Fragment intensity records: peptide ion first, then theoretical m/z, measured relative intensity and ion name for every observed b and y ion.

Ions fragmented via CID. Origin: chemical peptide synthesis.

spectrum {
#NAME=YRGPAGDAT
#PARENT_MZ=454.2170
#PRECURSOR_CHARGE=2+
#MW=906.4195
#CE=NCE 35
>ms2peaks
191.10;6 [y2]
320.17;9 [b2]
359.17;5 [b7(2+)]
363.15;2 [y4]
372.69;3 [y8(2+)]
377.19;1 [b3]
394.69;100 [b8(2+)]
545.28;13 [b5]
588.26;9 [y7]
602.30;5 [b6]
717.33;21 [b7]
788.37;47 [b8]
}

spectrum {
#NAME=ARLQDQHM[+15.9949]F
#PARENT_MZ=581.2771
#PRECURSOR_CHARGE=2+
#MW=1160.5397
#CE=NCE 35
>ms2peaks
228.15;4 [b2]
313.12;17 [y2]
341.23;2 [b3]
356.69;2 [b6(2+)]
411.17;15 [y6(2+)]
425.22;36 [b7(2+)]
450.18;9 [y3]
467.71;2 [y7(2+)]
469.29;13 [b4]
498.74;100 [b8(2+)]
584.32;11 [b5]
693.27;4 [y5]
712.37;19 [b6]
849.43;32 [b7]
934.41;4 [y7]
}

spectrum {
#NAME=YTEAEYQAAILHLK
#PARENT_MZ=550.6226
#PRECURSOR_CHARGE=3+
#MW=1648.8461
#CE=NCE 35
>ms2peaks
265.12;9 [b2]
347.73;2 [y6(2+)]
383.25;2 [y7(2+)]
397.26;2 [y3]
447.28;1 [y8(2+)]
510.34;5 [y4]
528.81;5 [y9(2+)]
593.33;4 [y10(2+)]
594.24;2 [b5]
623.42;5 [y5]
628.85;13 [y11(2+)]
693.37;100 [y12(2+)]
694.46;11 [y6]
695.84;3 [b12(2+)]
743.90;28 [y13(2+)]
765.50;6 [y7]
885.36;2 [b7]
}

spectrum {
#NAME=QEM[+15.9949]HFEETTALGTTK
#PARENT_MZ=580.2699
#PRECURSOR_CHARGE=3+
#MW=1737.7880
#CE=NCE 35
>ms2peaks
248.16;7 [y2]
258.11;4 [b2]
346.20;7 [y7(2+)]
349.21;11 [y3]
396.73;11 [y8(2+)]
405.14;4 [b3]
406.23;89 [y4]
409.66;14 [b6(2+)]
461.25;4 [y9(2+)]
474.18;25 [b7(2+)]
519.31;96 [y5]
524.71;36 [b8(2+)]
525.77;14 [y10(2+)]
542.20;11 [b4]
575.23;4 [b9(2+)]
590.35;100 [y6]
599.30;14 [y11(2+)]
610.75;18 [b10(2+)]
667.83;21 [y12(2+)]
691.40;82 [y7]
695.80;11 [b12(2+)]
741.35;11 [y13(2+)]
746.32;4 [b13(2+)]
792.45;50 [y8]
805.87;4 [y14(2+)]
818.31;7 [b6]
921.49;32 [y9]
947.36;7 [b7]
1050.53;11 [y10]
}

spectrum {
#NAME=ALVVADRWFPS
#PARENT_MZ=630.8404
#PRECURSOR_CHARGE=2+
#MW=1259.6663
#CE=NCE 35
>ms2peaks
203.10;25 [y2]
284.20;2 [b3]
350.17;8 [y3]
383.27;2 [b4]
454.30;2 [b5]
456.26;1 [b8(2+)]
489.25;1 [y8(2+)]
529.79;6 [b9(2+)]
536.25;1 [y4]
538.78;4 [y9(2+)]
569.33;2 [b6]
578.32;14 [b10(2+)]
595.32;2 [y10(2+)]
692.35;1 [y5]
725.43;4 [b7]
807.38;7 [y6]
878.42;6 [y7]
911.51;15 [b8]
977.48;4 [y8]
1058.58;100 [b9]
1076.55;1 [y9]
}

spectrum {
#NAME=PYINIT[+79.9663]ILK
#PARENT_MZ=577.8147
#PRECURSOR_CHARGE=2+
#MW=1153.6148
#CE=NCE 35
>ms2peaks
260.20;14 [y2]
261.12;16 [b2]
277.65;2 [y4(2+)]
334.19;3 [y5(2+)]
373.28;9 [y3]
374.21;10 [b3]
488.25;17 [b4]
529.29;100 [y8(2+)]
554.29;10 [y4]
601.33;8 [b5]
667.38;4 [y5]
781.42;21 [y6]
782.35;17 [b6]
894.51;18 [y7]
895.43;10 [b7]
1008.52;1 [b8]
1057.57;3 [y8]
}

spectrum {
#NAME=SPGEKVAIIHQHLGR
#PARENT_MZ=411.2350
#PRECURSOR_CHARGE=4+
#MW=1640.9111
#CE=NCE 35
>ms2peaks
185.09;8 [b2]
232.14;5 [y2]
241.65;1 [y4(2+)]
242.11;3 [b3]
287.50;5 [y7(3+)]
299.66;3 [b6(2+)]
305.67;3 [y5(2+)]
325.19;4 [y8(3+)]
335.18;3 [b7(2+)]
345.22;4 [y3]
348.87;11 [y9(3+)]
371.16;4 [b4]
374.20;18 [y6(2+)]
381.90;8 [y10(3+)]
387.55;7 [b11(3+)]
391.72;5 [b8(2+)]
424.59;4 [y11(3+)]
430.75;29 [y7(2+)]
433.24;3 [b12(3+)]
467.61;4 [y12(3+)]
482.28;5 [y4]
486.62;100 [y13(3+)]
487.29;49 [y8(2+)]
489.94;7 [b14(3+)]
499.25;5 [b5]
516.80;4 [b10(2+)]
518.97;42 [y14(3+)]
522.81;30 [y9(2+)]
572.34;7 [y10(2+)]
580.82;3 [b11(2+)]
598.32;3 [b6]
610.34;4 [y5]
649.35;4 [b12(2+)]
669.36;5 [b7]
782.44;3 [b8]
}

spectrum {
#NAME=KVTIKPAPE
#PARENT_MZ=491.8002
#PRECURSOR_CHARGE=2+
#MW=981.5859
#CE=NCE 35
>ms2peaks
228.17;8 [b2]
245.11;37 [y2]
316.15;1 [y3]
329.22;3 [b3]
334.23;1 [b6(2+)]
369.75;2 [b7(2+)]
378.22;2 [y7(2+)]
413.20;19 [y4]
418.27;15 [b8(2+)]
427.75;11 [y8(2+)]
442.30;12 [b4]
541.30;15 [y5]
570.40;10 [b5]
654.38;13 [y6]
667.45;3 [b6]
738.49;32 [b7]
755.43;100 [y7]
835.54;3 [b8]
854.50;65 [y8]
}

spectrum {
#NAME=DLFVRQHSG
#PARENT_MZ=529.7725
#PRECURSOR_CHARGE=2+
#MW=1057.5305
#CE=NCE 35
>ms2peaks
163.07;4 [y2]
229.12;15 [b2]
300.13;5 [y3]
316.18;1 [b5(2+)]
342.18;5 [y6(2+)]
376.19;19 [b3]
380.21;2 [b6(2+)]
415.72;47 [y7(2+)]
428.19;4 [y4]
448.74;63 [b7(2+)]
472.26;72 [y8(2+)]
475.26;6 [b4]
492.26;100 [b8(2+)]
584.29;34 [y5]
631.36;10 [b5]
683.36;39 [y6]
759.41;23 [b6]
830.43;30 [y7]
896.47;18 [b7]
}